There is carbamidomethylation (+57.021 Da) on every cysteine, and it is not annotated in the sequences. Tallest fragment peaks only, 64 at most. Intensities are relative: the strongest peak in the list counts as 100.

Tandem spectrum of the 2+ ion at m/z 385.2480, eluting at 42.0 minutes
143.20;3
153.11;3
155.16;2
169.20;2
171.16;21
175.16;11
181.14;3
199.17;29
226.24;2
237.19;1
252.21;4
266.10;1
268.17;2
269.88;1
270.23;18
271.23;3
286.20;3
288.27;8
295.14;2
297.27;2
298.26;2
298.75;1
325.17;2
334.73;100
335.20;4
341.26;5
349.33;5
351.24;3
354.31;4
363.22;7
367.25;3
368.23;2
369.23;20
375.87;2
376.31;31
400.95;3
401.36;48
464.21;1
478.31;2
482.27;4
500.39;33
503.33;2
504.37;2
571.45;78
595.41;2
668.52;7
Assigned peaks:
mz,ion
175.16,y1 +R
288.27,y2 +L
401.36,y3 +I
500.39,y4 +V
571.45,y5 +A
286.20,y5++
668.52,y6 +P
334.73,y6++
199.17,b2 +TP
270.23,b3 +A
369.23,b4 +V
482.27,b5 +I
595.41,b6 +L
181.14,b2-H2O
252.21,b3-H2O
351.24,b4-H2O
171.16,a2
341.26,a4
376.31,p-H2O++
Hits:
* TPAVILR: 99%
Modifications: none
Precursor error: -5.6 ppm
Bond coverage: 6 of 6
Taxon: Prymnesium parvum
Neutral mass: 768.481 Da
Order not shown by the fragments: none

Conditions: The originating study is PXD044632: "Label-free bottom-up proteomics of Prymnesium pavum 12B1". This sample is of Prymnesium parvum origin. The sample: strain: 12B1; material: lyophilized cell pellet; extract: tryptic peptides (urea/SDS lysate). Enzyme: trypsin. Spectra were acquired by CID fragmentation; the instrument was Orbitrap Fusion. MS2 resolution: low (0.5 m/z tolerance).